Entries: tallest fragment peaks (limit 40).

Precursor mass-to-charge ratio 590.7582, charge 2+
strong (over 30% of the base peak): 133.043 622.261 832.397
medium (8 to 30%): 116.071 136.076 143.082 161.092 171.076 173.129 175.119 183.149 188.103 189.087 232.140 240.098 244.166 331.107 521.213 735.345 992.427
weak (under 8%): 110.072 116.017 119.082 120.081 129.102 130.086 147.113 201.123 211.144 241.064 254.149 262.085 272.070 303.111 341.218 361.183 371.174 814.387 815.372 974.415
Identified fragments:
133.043 → immonium C(cam)
161.092 → a2
171.076 → b2-H2O
175.119 → y1
183.149 → internal PI-CO
189.087 → b2
211.144 → internal PI
232.140 → y2
262.085 → internal TC[Carbamidomethyl]
331.107 → b3-H2O
361.183 → y3
371.174 → internal C[Carbamidomethyl]PI
521.213 → y4
622.261 → y5
735.345 → y6
814.387 → y7-H2O
815.372 → y7-NH3
832.397 → y7
974.415 → y8-H2O
992.427 → y8
Suggested sequence: STC[Carbamidomethyl]PITC[Carbamidomethyl]EGR (0.99)
Calculated mass: 1179.5012 Da
Precursor mass error: +0.5 ppm
Explained intensity: 74%
Bond coverage: 8 of 9
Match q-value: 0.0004
From protein: Calpain-7-like (LOC118269303, A0A9R0EKA7)
Position in protein: 785-794
Protein's organism: Spodoptera frugiperda

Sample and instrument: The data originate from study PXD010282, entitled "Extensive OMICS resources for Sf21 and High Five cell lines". Species in the dataset: Spodoptera frugiperda and Trichoplusia ni. Conditions of this sample: strain: Sf21; material: cells; extract: tryptic peptides, high pH reversed-phase prefractionated; method: MaxQuant Andromeda peak list, HCD FTMS. The proteins were cleaved with trypsin. The peak lists were processed by MaxQuant, which moves fragments of known charge to their 1+ m/z.